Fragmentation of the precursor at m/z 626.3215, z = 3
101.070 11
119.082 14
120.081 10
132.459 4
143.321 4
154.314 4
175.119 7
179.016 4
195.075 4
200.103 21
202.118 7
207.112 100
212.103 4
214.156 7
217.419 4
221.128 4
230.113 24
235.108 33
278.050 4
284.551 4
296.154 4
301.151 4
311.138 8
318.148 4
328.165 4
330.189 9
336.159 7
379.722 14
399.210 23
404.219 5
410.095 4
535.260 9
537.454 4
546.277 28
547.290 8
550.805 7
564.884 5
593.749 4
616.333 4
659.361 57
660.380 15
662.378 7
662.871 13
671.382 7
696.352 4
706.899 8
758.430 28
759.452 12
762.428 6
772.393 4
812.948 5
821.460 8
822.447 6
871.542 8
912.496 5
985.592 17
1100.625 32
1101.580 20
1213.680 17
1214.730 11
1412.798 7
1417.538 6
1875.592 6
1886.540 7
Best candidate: SFTQ(deam)AQLDGGLVLFSHR
How sure: 0.55
Alternatives: SFTQAQLDGGLVLFSHR with an M+1 precursor (0.30); SFTQAQ(deam)LDGGLVLFSHR (0.15)
Protein match: Chondroitin sulfate proteoglycan 4 (CSPG4, Q6UVK1)
Position in protein: 1533-1549
Neutral mass: 1875.943 Da
Fragment assignments (best match):
101.070	Imm-Q
120.081	Imm-F
175.119	y1+
200.103	AQ internal
207.112	a2+
235.108	b2+
318.148	b3-H2O+
330.189	y5++
336.159	b3+
379.722	y6++
399.210	y3+
546.277	y4+
550.805	y10++
659.361	y5+
662.378	y12-H2O++
671.382	y12++
706.899	y13++
758.430	y6+
1213.680	y11+
1412.798	y13+

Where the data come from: The material is from Homo sapiens. Protein digestion was performed with trypsin. The technique used to fragment the peptides was HCD.